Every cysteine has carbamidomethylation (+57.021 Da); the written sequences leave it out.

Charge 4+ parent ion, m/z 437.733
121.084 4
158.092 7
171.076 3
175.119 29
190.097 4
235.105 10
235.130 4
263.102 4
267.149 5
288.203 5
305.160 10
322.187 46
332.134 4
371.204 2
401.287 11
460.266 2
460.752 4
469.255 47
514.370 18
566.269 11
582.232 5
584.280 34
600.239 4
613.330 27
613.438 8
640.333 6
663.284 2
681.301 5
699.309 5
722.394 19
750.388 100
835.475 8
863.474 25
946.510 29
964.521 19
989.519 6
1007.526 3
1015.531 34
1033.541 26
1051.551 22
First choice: VRDIEHLTSLDFFR
Conf.: very strong
Competing matches: n/a
PTMs: none | Calculated monoisotopic mass: 1746.9053 Da | Backbone bonds with an ion: 10 of 13 | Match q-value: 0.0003 | Source protein: Autotaxin (ENPP2, Q13822) | Residues: 827-840 | Species: Homo sapiens | Residues the ladder does not order: V1-D3, I4-E5
Assignments:
158.092  y1-NH3
175.119  y1
235.105  int DF-CO
235.130  y3(2+)
263.102  int DF
305.160  y2-NH3
322.187  y2
371.204  b3
469.255  y3
566.269  y4-H2O
584.280  y4
613.330  b5
640.333  b11(2+)
722.394  a6
750.388  b6
835.475  a7
863.474  b7
946.510  b8-H2O
964.521  b8
1033.541  b9-H2O
1051.551  b9

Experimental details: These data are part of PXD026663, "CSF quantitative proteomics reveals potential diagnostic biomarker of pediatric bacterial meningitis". This sample is of Homo sapiens origin. Sample conditions: material: cerebrospinal fluid. Proteolysis: trypsin. MS instrument: Q Exactive. Fragment m/z values are singly charged equivalents where a charge could be assigned, and as recorded otherwise.